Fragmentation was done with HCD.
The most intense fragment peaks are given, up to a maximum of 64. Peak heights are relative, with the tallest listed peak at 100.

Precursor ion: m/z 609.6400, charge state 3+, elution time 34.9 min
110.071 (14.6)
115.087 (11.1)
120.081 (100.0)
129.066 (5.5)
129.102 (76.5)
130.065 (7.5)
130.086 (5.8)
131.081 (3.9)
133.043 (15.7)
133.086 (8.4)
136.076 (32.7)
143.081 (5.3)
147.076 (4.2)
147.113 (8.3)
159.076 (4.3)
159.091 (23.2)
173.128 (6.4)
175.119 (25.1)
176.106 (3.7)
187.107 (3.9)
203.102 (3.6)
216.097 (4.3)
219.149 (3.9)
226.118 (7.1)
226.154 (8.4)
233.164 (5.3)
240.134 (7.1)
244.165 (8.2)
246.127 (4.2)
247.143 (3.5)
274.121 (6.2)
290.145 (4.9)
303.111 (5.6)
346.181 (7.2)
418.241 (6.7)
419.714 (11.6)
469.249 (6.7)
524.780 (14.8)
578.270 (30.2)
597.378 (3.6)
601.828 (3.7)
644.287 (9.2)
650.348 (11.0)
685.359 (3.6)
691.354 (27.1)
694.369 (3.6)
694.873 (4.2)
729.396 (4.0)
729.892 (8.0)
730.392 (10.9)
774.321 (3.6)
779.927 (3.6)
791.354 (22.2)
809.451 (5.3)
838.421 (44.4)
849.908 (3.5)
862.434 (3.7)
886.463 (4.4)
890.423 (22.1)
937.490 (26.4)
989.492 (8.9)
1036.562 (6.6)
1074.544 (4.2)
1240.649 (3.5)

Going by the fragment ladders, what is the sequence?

In neutral form, the 3+ precursor at m/z 609.6400 has a mass of 1825.898 Da.

Here is the y series, read from the C-terminus and starting from water plus a proton (19.018):
y1 175.119: +156.101 = R
y2 290.145: +115.026 = D
y3 418.241: +128.096 = K
y4 578.270: +160.029 = C(+57.02)
y5 691.354: +113.084 = L/I
y6 838.421: +147.067 = F
y7 937.490: +99.069 = V
y8 1036.562: +99.072 = V
y10 1240.649: +204.087 = a gap, perhaps F + G
Going from the last y ion to the whole peptide (MH+): 586.26 = residues not identified by this step

The b series goes from the N-terminus, and its starting value is a proton (1.007):
b? 644.287: +643.280 = residues not identified by this step
b? 791.354: +147.067 = F
b? 890.423: +99.069 = V
b? 989.492: +99.069 = V

From b 644.287, y 1240.649 and the neutral mass: 57.02 = G

So far the sequence reads <586.26>GFVVFLC(+57.02)KDR, with masses in place of the unread parts. I and L are not distinguished.

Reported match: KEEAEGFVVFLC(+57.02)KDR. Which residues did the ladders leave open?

KEEAE weighs 586.260, for the gap of 586.26.
Peptide mass: 1825.903 Da (calculated).

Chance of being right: 0.99
Annotated peaks: y_1 (175.12) | y_2 (290.15) | y_3 (418.24) | y_4 (578.27) | y_5 (691.35) | y_5++ (346.18) | y_6 (838.42) | y_6++ (419.71) | y_7 (937.49) | y_7++ (469.25) | y_8 (1036.56) | y_10 (1240.65) | y_14++ (849.91) | b_6 (644.29) | b_7 (791.35) | b_8 (890.42) | b_9 (989.49) | b_2-H2O (240.13) | b_7-NH3 (774.32) | a_8 (862.43) | int(FV-CO) (219.15) | int(LC(+57.02)-CO) (246.13) | int(FV) (247.14) | int(LC(+57.02)) (274.12) | imm F (120.08) | imm C(cam) (133.04)